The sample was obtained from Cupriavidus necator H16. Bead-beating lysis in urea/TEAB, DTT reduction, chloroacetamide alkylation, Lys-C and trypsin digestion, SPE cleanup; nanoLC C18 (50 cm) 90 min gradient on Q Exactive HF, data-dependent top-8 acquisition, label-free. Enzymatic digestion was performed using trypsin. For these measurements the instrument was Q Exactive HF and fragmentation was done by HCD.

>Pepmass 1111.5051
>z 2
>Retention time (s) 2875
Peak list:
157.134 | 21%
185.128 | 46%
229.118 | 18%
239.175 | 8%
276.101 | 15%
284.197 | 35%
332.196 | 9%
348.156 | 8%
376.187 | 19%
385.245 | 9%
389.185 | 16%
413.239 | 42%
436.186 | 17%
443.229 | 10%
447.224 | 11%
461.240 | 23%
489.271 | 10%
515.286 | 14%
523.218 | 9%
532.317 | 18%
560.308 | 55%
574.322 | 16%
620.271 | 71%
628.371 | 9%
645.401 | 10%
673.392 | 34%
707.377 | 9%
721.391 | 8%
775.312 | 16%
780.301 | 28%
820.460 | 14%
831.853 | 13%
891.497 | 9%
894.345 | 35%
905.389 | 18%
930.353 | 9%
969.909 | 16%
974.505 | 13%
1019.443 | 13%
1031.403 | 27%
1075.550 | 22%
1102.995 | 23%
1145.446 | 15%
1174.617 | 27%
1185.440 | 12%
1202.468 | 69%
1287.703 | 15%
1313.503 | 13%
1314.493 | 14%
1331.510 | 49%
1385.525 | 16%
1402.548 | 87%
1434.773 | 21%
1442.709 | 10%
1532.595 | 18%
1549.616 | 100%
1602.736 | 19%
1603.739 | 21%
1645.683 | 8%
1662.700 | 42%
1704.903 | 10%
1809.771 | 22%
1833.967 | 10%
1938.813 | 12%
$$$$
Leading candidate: ALVEFLFAEGNHNC[Carbamidomethyl]PSC[Carbamidomethyl]EK
Confidence: 99%
Elemental formula: C96H144N26O31S2; Precursor mass error: +1.1 ppm; Share of listed intensity explained: 83%; Bond coverage: 15 of 18; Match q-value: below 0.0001; Taxon: Cupriavidus necator; Residues whose order the peaks leave open: A1-L2, C17-K19
What each peak is:
157.134	a2
185.128	b2
229.118	internal-VE
284.197	b3
332.196	internal-LFA
348.156	internal-FAE
376.187	internal-VEF
385.245	a4
413.239	b4
436.186	y3
461.240	internal-LFAE
489.271	internal-LVEF
523.218	y4
532.317	a5
560.308	b5
620.271	y5
645.401	a6
673.392	b6
775.312	y13(2+)
780.301	y6
820.460	b7
831.853	y14(2+)
891.497	b8
894.345	y7
905.389	y15(2+)
969.909	y16(2+)
1019.443	y17(2+)
1031.403	y8
1102.995	precursor-17(2+)
1145.446	y9
1185.440	y10-17
1202.468	y10
1313.503	y11-18
1314.493	y11-17
1331.510	y11
1385.525	y12-17
1402.548	y12
1442.709	b13
1532.595	y13-17
1549.616	y13
1602.736	b14
1603.739	b14 13C
1645.683	y14-17
1662.700	y14
1809.771	y15
1938.813	y16